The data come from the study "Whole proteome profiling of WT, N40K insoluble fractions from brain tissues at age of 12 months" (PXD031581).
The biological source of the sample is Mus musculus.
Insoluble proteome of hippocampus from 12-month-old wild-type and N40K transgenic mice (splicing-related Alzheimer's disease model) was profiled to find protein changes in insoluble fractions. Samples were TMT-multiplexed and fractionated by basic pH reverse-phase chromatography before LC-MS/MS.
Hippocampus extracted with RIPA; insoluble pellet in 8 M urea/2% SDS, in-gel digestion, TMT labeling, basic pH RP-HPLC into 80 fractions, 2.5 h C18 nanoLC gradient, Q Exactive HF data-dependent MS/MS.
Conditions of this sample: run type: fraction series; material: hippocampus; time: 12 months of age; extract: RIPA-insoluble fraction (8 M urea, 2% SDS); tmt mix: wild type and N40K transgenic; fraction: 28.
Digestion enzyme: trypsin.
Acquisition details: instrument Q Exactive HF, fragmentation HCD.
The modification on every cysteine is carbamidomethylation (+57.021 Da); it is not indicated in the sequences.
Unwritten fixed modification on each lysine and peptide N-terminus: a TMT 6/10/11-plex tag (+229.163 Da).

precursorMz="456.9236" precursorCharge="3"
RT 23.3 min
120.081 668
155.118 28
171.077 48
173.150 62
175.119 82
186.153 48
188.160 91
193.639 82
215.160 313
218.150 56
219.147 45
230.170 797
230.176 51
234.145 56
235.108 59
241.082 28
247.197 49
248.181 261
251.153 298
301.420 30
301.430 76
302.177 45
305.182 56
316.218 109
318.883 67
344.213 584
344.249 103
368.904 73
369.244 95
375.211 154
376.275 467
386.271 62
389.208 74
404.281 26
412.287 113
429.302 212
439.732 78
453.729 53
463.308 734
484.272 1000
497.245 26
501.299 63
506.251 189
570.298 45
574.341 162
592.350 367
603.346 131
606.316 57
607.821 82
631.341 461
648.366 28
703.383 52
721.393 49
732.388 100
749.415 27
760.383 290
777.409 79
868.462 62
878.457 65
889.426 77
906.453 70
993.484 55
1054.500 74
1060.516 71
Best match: RDFEESK
P(correct): 99%
Theoretical neutral mass: 1367.7451 Da
Precursor mass error: +2.8 ppm
Share of listed intensity explained: 62%
Bonds covered: 6 of 6
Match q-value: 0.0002
Source protein: LIM zinc-binding domain-containing Nebulette (Nebl, Q9DC07)
Peak annotations:
- 120.081: immonium F
- 193.639: b1^2
- 230.170: whole tag
- 251.153: b2^2
- 376.275: y1
- 386.271: b1
- 389.208: b4^2
- 453.729: b5^2
- 463.308: y2
- 484.272: b2-NH3
- 497.245: b6^2
- 501.299: b2
- 574.341: y3-H2O
- 592.350: y3
- 631.341: b3-NH3
- 648.366: b3
- 703.383: y4-H2O
- 721.393: y4
- 749.415: a4
- 760.383: b4-NH3
- 777.409: b4
- 868.462: y5
- 878.457: a5
- 889.426: b5-NH3
- 906.453: b5
- 993.484: b6